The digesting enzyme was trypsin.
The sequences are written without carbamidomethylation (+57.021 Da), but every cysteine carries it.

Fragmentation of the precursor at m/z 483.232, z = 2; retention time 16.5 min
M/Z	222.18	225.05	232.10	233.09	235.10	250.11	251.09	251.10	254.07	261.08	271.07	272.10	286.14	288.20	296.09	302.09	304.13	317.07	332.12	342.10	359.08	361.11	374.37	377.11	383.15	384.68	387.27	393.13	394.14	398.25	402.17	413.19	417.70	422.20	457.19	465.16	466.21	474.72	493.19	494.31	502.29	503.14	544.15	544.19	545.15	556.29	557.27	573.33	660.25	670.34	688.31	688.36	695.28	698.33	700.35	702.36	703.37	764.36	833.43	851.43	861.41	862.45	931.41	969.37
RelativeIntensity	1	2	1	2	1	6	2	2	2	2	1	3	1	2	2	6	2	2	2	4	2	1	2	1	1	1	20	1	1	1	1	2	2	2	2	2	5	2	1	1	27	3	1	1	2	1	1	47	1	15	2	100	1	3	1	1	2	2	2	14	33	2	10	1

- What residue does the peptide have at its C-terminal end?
  Arginine (R)

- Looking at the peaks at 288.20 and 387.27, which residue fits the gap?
  Here the gap is 99.07, a match for valine (V) with its residue mass of 99.07.

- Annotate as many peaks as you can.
  288.20: y2+ | 387.27: y3+ | 502.29: y4+ | 573.33: y5+ | 688.36: y6+ | 851.43: y7+ | 393.13: b3+ | 556.29: y5-NH3+ | 670.34: y6-H2O+ | 417.70: y7-NH3++ | 261.08: b2-NH3+ | 660.25: b6-H2O+ | 250.11: a2+ | 474.72: precursor-NH3++ | 302.09: int DAD | 465.16: int YDAD

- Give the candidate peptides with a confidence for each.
  NYDADVIR (near certain, 99%)

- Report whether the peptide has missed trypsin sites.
  No missed sites.

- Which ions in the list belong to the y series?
  y2, y3, y4, y5, y6 and y7.

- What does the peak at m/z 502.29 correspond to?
  The peak at m/z 502.29 is the ion y4+, which here means the last 4 residues (DVIR), charge 1+.

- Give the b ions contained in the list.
  b3.